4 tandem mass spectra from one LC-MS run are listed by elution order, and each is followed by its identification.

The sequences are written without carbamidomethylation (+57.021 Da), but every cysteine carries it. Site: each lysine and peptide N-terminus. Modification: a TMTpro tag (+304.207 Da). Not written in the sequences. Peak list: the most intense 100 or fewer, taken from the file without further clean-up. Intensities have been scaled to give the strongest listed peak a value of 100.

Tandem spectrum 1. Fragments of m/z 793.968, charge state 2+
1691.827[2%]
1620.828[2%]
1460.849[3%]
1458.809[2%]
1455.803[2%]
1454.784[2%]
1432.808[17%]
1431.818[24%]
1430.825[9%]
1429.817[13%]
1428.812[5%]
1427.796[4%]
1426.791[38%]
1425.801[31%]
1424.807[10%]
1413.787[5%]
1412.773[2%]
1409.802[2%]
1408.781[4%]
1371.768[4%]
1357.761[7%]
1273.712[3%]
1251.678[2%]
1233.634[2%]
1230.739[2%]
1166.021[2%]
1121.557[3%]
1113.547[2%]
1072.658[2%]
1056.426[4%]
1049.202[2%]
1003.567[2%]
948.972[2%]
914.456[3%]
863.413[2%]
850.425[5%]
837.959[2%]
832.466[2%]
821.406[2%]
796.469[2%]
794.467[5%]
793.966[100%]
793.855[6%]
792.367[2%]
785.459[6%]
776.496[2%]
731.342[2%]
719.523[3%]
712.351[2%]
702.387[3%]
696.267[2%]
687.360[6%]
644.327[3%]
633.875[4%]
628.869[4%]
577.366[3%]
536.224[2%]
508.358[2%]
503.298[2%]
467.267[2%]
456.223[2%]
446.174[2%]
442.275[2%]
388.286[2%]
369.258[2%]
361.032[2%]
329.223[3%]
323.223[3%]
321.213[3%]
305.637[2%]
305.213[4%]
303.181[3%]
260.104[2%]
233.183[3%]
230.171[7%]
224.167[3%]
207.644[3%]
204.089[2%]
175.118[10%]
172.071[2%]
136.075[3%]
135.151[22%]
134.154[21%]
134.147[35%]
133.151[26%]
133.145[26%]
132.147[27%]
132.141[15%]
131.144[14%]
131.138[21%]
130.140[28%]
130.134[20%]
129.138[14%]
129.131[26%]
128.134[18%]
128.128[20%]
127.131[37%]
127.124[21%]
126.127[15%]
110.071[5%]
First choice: KYGPVMQR (prob. 0.90)
Modified residues: only the fixed ones
Intensity explained: 64%
Ion assignments:
| m/z | ion |
|---|---|
| 175.118 | y_1 |
| 303.181 | y_2 |
| 687.360 | y_6 |
| 850.425 | y_7 |
| 577.366 | b_5++ |
| 633.875 | b_6-H2O++ |
| 785.459 | p-NH3++ |
| 793.966 | p++ |
| 136.075 | imm Y |
| 305.213 | tag ion |
| 126.127 | reporter ion |
| 127.124 | reporter ion |
| 127.131 | reporter ion |
| 128.128 | reporter ion |
| 128.134 | reporter ion |
| 129.131 | reporter ion |
| 129.138 | reporter ion |
| 130.134 | reporter ion |
| 130.140 | reporter ion |
| 131.138 | reporter ion |
| 131.144 | reporter ion |
| 132.141 | reporter ion |
| 132.147 | reporter ion |
| 133.145 | reporter ion |
| 133.151 | reporter ion |
| 134.147 | reporter ion |
| 134.154 | reporter ion |
| 135.151 | reporter ion |
| 794.467 | p++ isotope |

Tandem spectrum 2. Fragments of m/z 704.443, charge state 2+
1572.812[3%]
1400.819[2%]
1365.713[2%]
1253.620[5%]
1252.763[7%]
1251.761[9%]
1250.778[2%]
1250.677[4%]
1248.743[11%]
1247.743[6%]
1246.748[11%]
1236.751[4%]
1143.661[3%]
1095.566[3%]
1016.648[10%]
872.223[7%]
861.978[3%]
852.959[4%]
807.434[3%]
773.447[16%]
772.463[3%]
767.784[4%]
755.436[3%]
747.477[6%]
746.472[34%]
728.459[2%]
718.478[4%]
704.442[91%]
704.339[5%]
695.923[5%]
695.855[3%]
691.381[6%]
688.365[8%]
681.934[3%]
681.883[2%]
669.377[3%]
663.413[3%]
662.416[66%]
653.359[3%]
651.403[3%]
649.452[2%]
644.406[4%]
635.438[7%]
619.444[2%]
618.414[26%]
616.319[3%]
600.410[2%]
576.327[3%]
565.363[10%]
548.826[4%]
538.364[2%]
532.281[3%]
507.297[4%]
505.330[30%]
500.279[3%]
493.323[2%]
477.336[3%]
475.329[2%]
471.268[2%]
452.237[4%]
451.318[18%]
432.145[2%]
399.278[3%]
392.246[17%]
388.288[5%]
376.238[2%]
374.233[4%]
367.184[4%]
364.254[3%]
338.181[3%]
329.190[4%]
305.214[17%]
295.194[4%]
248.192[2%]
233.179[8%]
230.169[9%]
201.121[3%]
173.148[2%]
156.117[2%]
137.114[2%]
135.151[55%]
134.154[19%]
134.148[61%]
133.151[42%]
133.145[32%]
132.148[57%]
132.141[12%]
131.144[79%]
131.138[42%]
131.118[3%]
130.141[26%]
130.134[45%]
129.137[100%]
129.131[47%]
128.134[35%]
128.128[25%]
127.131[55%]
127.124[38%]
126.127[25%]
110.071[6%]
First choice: SLLQPNK (prob. 0.99)
Modified residues: only the fixed ones
Intensity explained: 82%
Ion assignments:
| m/z | ion |
|---|---|
| 451.318 | y_1 |
| 565.363 | y_2 |
| 662.416 | y_3 |
| 1016.648 | y_6 |
| 392.246 | b_1 |
| 505.330 | b_2 |
| 618.414 | b_3 |
| 746.472 | b_4 |
| 644.406 | y_3-H2O |
| 772.463 | y_4-H2O |
| 773.447 | y_4-NH3 |
| 600.410 | b_3-H2O |
| 728.459 | b_4-H2O |
| 364.254 | a_1 |
| 477.336 | a_2 |
| 718.478 | a_4 |
| 704.442 | p++ |
| 305.214 | tag ion |
| 126.127 | reporter ion |
| 127.124 | reporter ion |
| 127.131 | reporter ion |
| 128.128 | reporter ion |
| 128.134 | reporter ion |
| 129.131 | reporter ion |
| 129.137 | reporter ion |
| 130.134 | reporter ion |
| 130.141 | reporter ion |
| 131.138 | reporter ion |
| 131.144 | reporter ion |
| 132.141 | reporter ion |
| 132.148 | reporter ion |
| 133.145 | reporter ion |
| 133.151 | reporter ion |
| 134.148 | reporter ion |
| 134.154 | reporter ion |
| 135.151 | reporter ion |
| 747.477 | b_4 isotope |

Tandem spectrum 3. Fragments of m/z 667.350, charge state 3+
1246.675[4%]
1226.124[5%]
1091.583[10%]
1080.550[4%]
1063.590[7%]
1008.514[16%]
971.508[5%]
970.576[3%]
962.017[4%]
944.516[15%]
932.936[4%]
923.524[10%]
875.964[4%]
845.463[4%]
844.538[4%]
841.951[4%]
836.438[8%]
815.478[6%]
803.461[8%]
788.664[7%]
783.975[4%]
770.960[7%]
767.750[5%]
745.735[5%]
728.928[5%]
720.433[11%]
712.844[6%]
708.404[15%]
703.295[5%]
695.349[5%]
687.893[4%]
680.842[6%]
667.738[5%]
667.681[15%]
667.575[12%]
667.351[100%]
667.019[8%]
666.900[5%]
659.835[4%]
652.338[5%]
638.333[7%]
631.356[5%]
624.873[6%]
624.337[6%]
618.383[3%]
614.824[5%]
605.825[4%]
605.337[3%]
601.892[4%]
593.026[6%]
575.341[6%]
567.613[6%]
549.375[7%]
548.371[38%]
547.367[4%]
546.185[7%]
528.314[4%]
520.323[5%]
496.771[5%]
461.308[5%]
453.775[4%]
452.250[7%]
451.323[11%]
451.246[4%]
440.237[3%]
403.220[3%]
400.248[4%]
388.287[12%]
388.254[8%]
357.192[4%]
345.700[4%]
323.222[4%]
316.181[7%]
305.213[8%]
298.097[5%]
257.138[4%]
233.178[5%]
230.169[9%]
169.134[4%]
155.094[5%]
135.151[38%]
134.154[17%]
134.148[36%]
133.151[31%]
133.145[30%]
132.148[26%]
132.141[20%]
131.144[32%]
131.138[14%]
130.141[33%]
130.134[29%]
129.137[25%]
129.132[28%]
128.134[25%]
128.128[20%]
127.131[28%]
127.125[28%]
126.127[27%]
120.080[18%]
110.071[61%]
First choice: M[+15.9949]WGLAEFHCPK (prob. 0.99)
Modified residues: oxidation on M1
Intensity explained: 72%
Ion assignments:
| m/z | ion |
|---|---|
| 451.323 | y_1 |
| 548.371 | y_2 |
| 708.404 | y_3 |
| 845.463 | y_4 |
| 496.771 | y_5++ |
| 452.250 | b_1 |
| 638.333 | b_2 |
| 695.349 | b_3 |
| 1008.514 | b_6 |
| 631.356 | b_3-CH4SO |
| 815.478 | b_5-CH4SO |
| 944.516 | b_6-CH4SO |
| 1091.583 | b_7-CH4SO |
| 667.351 | p+++ |
| 357.192 | int(WGL) |
| 110.071 | imm H |
| 120.080 | imm F |
| 305.213 | tag ion |
| 126.127 | reporter ion |
| 127.125 | reporter ion |
| 127.131 | reporter ion |
| 128.128 | reporter ion |
| 128.134 | reporter ion |
| 129.132 | reporter ion |
| 129.137 | reporter ion |
| 130.134 | reporter ion |
| 130.141 | reporter ion |
| 131.138 | reporter ion |
| 131.144 | reporter ion |
| 132.141 | reporter ion |
| 132.148 | reporter ion |
| 133.145 | reporter ion |
| 133.151 | reporter ion |
| 134.148 | reporter ion |
| 134.154 | reporter ion |
| 135.151 | reporter ion |
| 549.375 | y_2 isotope |
| 667.681 | p+++ isotope |

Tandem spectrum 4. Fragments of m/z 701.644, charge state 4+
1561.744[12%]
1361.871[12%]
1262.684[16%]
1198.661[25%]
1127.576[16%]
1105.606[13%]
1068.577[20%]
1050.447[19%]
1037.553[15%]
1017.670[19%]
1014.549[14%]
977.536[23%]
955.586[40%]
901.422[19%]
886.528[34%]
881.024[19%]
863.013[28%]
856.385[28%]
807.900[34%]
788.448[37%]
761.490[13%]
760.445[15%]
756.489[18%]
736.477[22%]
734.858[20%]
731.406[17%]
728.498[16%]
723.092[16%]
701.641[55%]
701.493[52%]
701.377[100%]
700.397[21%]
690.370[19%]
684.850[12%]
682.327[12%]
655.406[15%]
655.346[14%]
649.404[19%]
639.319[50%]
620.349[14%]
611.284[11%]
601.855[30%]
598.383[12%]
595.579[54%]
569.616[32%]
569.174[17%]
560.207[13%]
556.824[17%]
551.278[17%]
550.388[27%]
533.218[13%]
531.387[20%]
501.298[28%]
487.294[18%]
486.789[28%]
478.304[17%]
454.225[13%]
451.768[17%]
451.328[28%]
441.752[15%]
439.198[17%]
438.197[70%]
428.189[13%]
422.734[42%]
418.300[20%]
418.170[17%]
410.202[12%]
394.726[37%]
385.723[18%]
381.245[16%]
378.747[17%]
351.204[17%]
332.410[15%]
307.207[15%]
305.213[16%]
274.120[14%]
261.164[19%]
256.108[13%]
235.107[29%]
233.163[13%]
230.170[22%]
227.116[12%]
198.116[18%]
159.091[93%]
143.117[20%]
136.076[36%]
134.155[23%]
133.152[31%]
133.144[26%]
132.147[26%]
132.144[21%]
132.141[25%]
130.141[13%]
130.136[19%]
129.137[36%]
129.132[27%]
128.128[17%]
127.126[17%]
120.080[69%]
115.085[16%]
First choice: LPDSALAGLAYSNLVYDWVK (prob. 0.90)
Modified residues: only the fixed ones
Intensity explained: 26%
Ion assignments:
| m/z | ion |
|---|---|
| 451.328 | y_1 |
| 550.388 | y_2 |
| 736.477 | y_3 |
| 1014.549 | y_5 |
| 418.300 | b_1 |
| 788.448 | b_5 |
| 701.641 | p++++ |
| 136.076 | imm Y |
| 159.091 | imm W |
| 305.213 | tag ion |
| 127.126 | reporter ion |
| 128.128 | reporter ion |
| 129.132 | reporter ion |
| 129.137 | reporter ion |
| 130.136 | reporter ion |
| 130.141 | reporter ion |
| 132.141 | reporter ion |
| 132.144 | reporter ion |
| 132.147 | reporter ion |
| 133.144 | reporter ion |
| 133.152 | reporter ion |
| 134.155 | reporter ion |

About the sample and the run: Sample source (organism): Homo sapiens. Sample details: run type: fraction series; material: spinal cord tissue; extract: high-pH reversed-phase peptide fraction; fraction: 24. The proteins underwent trypsin digestion. Setup: Orbitrap Astral, HCD.